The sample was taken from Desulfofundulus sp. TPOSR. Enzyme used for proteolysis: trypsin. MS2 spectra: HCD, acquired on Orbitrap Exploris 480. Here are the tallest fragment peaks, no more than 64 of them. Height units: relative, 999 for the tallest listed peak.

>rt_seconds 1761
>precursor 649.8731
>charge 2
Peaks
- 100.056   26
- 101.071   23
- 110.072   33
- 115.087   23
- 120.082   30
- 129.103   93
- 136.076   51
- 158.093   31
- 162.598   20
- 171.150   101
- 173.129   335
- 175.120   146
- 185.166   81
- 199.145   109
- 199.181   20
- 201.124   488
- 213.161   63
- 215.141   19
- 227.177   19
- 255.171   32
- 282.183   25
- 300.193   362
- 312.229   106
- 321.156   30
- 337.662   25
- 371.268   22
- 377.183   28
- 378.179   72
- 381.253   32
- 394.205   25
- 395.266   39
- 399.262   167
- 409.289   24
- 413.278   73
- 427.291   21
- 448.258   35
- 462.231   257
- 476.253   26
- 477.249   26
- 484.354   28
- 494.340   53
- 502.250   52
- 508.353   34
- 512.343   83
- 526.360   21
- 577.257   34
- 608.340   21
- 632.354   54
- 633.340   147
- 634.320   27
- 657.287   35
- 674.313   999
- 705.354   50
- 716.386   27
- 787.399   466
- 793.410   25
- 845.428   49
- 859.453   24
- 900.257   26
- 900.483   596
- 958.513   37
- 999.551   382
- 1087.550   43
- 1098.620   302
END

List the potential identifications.
1) TVVVLLPDTGER, 0.99

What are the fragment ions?
  158.093 y1-NH3
  171.150 internal VV-CO
  173.129 a2
  175.120 y1
  199.145 internal VV
  199.181 internal LL-CO
  201.124 b2
  227.177 internal LL
  282.183 b3-H2O
  300.193 b3
  312.229 internal VVL
  337.662 y6^2+
  371.268 a4
  381.253 b4-H2O
  394.205 y7^2+
  399.262 b4
  462.231 y4
  484.354 a5
  494.340 b5-H2O
  512.343 b5
  577.257 y5
  657.287 y6-NH3
  674.313 y6
  787.399 y7
  900.483 y8
  999.551 y9
  1098.620 y10
Further peaks fit a co-eluting peptide: VLEIELTPEEK/2 at m/z 650.36, with b2 213.161, y4 502.250, y6 716.386, y7 845.428, y8 958.513, y9 1087.550